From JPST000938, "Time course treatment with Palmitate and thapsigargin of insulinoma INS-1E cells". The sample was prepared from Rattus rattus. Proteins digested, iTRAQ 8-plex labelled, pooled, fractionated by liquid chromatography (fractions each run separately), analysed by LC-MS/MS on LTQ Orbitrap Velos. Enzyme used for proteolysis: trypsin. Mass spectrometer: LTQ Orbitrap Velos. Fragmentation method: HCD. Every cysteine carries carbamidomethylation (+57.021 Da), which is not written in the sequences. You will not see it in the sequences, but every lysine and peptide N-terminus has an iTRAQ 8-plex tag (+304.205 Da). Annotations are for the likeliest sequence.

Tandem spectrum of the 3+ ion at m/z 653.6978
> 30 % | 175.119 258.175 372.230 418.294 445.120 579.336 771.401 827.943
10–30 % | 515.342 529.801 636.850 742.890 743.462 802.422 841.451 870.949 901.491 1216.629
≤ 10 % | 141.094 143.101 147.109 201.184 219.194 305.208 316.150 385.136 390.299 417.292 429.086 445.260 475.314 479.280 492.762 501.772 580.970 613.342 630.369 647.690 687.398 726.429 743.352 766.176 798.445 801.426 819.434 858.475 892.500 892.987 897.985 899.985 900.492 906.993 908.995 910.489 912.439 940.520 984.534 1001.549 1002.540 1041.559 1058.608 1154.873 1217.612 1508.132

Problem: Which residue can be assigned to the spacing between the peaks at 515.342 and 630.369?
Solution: The observed gap, 115.027, agrees with the residue mass of aspartate (D), 115.027.

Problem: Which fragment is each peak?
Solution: 175.119 y1, 515.342 y4, 258.175 y4(2+), 630.369 y5, 372.230 y6(2+), 858.475 y7, 479.280 y8(2+), 529.801 y9(2+), 579.336 y10(2+), 636.850 y11(2+), 742.890 y13(2+), 771.401 y14(2+), 418.294 b1, 475.314 b2, 687.398 b4, 802.422 b5, 901.491 b6, 1002.540 b7, 1216.629 b9, 892.987 b14(2+), 613.342 y5-NH3, 726.429 y6-NH3, 841.451 y7-NH3, 940.520 y8-NH3, 1041.559 y9-NH3, 984.534 b7-H2O, 390.299 a1, 647.690 prec-H2O(3+), 316.150 int(DVT), 385.136 int(GPDD), 305.208 intact tag

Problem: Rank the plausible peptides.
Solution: LGPDDVTVDIDAIRR
Confidence in the match: 99%

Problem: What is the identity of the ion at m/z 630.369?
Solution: It is y5 at m/z 630.369: the last 5 residues (DAIRR), charge 1+.

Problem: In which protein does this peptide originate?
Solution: Ubiquitin-protein ligase E3A (Ube3a, A0ABK0L068, Rattus norvegicus), residues 220 to 234 (not unique: other genes encoding it, 1).

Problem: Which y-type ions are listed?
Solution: y1, y4, y5, y6, y7, y8, y9, y10, y11, y13 and y14.

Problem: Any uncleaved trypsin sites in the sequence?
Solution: Missed after R14; count 1.